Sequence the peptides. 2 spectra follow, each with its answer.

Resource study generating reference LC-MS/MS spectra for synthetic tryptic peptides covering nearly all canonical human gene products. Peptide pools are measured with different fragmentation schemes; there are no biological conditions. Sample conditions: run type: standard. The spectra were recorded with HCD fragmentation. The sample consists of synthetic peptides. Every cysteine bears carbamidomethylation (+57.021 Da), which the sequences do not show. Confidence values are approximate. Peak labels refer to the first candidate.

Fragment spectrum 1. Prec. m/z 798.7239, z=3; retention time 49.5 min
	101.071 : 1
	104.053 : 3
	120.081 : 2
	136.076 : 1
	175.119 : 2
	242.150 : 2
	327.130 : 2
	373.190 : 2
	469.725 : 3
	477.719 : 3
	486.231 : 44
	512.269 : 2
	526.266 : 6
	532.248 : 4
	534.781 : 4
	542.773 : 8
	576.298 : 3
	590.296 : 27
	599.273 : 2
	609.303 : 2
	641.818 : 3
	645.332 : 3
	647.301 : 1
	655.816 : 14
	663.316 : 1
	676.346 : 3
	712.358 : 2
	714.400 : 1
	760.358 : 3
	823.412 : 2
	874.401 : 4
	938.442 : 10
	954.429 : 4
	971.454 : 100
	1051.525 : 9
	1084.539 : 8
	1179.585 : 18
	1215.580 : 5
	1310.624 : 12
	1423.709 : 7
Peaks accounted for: {"175.119": "y1", "532.248": "y4", "645.332": "y5", "760.358": "y6", "874.401": "y7", "971.454": "y8", "486.231": "y8 2+", "1084.539": "y9", "542.773": "y9 2+", "1215.580": "y10", "676.346": "b5", "823.412": "b6", "938.442": "b7", "469.725": "b7 2+", "1051.525": "b8", "526.266": "b8 2+", "1179.585": "b9", "590.296": "b9 2+", "1310.624": "b10", "655.816": "b10 2+", "1423.709": "b11", "712.358": "b11 2+", "954.429": "y8-NH3", "477.719": "y8-NH3 2+", "663.316": "y11-H2O 2+", "647.301": "b10-NH3 2+", "242.150": "internal-IQ", "327.130": "internal-PND", "373.190": "internal-IQM", "101.071": "imm(Q)", "104.053": "imm(M)", "120.081": "imm(F)", "136.076": "imm(Y)"}
Putative peptide: YIHYVFDIQMLPNDLNQDR 99%
Monoisotopic mass: 2393.1474 Da
Precursor error: +1.0 ppm
Measured neutral mass: 2393.150 Da
Order not fixed by the main ion series: Y1-V5, N16-D18

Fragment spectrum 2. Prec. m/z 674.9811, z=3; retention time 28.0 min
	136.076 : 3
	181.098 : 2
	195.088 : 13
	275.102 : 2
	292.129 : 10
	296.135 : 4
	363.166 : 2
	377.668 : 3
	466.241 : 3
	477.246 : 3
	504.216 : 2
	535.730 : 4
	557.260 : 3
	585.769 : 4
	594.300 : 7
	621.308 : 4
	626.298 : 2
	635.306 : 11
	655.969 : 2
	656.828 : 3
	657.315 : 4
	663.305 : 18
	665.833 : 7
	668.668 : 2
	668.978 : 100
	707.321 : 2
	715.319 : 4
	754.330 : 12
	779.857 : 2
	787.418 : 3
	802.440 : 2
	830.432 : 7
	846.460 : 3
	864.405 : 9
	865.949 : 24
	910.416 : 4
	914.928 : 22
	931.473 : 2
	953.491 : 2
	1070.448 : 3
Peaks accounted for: {"466.241": "y4", "594.300": "y6", "754.330": "y7", "377.668": "y7 2+", "910.416": "y9", "1070.448": "y10", "535.730": "y10 2+", "707.321": "y13 2+", "864.405": "y16 2+", "914.928": "y17 2+", "655.969": "y18 3+", "195.088": "b2", "296.135": "b3", "953.491": "b9", "477.246": "b9 2+", "557.260": "b10 2+", "585.769": "b11 2+", "635.306": "b12 2+", "715.319": "b13 2+", "626.298": "b12-H2O 2+", "668.978": "prec-H2O 3+", "292.129": "internal-GFS", "363.166": "internal-AGFS"}
Putative peptide: GHTGEKPFVCGVCGAGFSR 99%
Monoisotopic mass: 2021.9200 Da
Precursor error: +0.7 ppm
Measured neutral mass: 2021.921 Da
Order not fixed by the main ion series: G4-K6, P7-V9, G14-A15, G16-R19